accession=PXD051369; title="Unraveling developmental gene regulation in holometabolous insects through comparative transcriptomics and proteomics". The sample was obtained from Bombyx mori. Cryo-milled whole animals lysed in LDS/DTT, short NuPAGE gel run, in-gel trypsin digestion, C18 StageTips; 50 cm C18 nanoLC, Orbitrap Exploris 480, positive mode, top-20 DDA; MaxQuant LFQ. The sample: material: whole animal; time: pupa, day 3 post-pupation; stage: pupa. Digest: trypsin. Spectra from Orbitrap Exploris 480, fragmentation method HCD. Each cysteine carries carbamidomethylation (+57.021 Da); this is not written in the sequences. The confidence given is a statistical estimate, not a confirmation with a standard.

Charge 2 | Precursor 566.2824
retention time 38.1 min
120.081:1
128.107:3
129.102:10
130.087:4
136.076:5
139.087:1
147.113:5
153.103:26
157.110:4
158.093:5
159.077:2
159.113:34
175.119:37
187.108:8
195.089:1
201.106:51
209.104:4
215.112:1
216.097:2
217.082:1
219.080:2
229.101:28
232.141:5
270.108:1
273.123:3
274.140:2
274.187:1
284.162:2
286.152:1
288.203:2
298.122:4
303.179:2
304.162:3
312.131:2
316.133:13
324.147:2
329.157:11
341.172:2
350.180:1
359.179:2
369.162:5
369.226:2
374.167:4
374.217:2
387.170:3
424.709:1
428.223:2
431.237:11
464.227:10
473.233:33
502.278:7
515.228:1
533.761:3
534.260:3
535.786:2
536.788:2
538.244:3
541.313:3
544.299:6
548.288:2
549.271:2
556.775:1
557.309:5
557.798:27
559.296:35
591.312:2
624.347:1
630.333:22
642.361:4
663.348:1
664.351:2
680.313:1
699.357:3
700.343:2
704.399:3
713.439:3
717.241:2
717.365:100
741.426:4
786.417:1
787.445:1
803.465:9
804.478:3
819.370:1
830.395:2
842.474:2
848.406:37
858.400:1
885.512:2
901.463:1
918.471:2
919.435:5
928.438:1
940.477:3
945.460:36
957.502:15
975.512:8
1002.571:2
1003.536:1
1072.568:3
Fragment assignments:
175.119: y1
232.141: y2
303.179: y3
374.217: y4
431.237: y5
502.278: y6
559.296: y7
630.333: y8
717.365: y9
848.406: y10
424.709: y10²⁺
945.460: y11
473.233: y11²⁺
187.108: b2
284.162: b3
157.110: y1-H2O
158.093: y1-NH3
215.112: y2-NH3
286.152: y3-NH3
699.357: y9-H2O
700.343: y9-NH3
350.180: y9-H2O²⁺
830.395: y10-H2O
928.438: y11-NH3
464.227: y11-H2O²⁺
159.113: a2
159.077: int SA
201.106: int PM-CO
216.097: int SAG
219.080: int MS
229.101: int PM
298.122: int PMS-H2O
316.133: int PMS
387.170: int PMSA
515.228: int PMSAGA
Sequences that fit:
* SVPMSAGAGAAGR [firm]
Mass error: +0.0 ppm; Intensity explained: 67%; Cleavages seen: 11 of 12; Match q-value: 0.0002
Likely co-fragmented peptide: RGDVITVTDR [z=2] - b3 329.157, b4 428.223, b5 541.313, y5 591.312, b6 642.361, y6 704.399, b7 741.426, y7 803.465, b8 842.474, b9 957.502, y9 975.512